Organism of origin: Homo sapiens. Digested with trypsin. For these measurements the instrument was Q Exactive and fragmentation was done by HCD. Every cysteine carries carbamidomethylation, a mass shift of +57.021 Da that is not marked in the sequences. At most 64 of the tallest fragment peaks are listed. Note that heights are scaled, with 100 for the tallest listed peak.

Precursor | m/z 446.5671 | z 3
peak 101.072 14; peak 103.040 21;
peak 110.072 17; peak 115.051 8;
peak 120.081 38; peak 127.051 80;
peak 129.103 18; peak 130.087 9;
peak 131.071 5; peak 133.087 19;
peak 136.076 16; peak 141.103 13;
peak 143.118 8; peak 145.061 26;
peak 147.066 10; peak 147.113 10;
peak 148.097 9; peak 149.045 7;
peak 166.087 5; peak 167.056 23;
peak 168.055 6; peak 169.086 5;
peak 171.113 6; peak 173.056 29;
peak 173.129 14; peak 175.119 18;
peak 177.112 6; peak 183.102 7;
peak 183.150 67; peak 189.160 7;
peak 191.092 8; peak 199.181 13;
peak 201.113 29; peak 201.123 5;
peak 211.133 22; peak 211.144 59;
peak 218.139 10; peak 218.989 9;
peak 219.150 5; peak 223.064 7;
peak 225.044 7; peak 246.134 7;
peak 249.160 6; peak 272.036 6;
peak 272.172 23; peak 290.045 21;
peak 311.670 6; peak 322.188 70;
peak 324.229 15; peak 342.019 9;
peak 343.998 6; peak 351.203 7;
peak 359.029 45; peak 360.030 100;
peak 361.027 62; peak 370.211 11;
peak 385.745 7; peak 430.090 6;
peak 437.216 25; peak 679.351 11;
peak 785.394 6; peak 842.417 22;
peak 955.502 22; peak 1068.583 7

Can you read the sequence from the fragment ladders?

The precursor, m/z 446.5671 with charge state 3+, has neutral mass 1336.679 Da.

We read the y series from the C-terminus, starting from water plus a proton (19.018):
y1 175.119: +156.101 = R
y2 322.188: +147.069 = F
y3 437.216: +115.028 = D
y? 679.351: +242.135 = a gap that could be E + L/I, or K + N
y? 842.417: +163.066 = Y
y? 955.502: +113.085 = L/I
y? 1068.583: +113.081 = L/I
Delta (MH+ - last y): 269.10 = residues not identified by this step

Sequence with mass gaps: (269.10 Da)LLY(242.135 Da)DFR. Mass does not tell L from I, so L stands for either.

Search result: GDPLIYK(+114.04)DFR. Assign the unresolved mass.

GDP accounts for the 269.10 gap (calc. 269.101).
K(+114.04) accounts for the 242.135 gap (calc. 242.138).
Calculated mass 1336.678 Da; observed 1336.679 Da.

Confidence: confident, 99%
Assigned peaks: 322.188 y2+, 120.081 immonium F, 173.056 b2+, 145.061 a2+, 437.216 y3+, 955.502 y6+, 842.417 y5+, 175.119 y1+, 136.076 immonium Y, 324.229 PLI internal, 679.351 y4+, 1068.583 y7+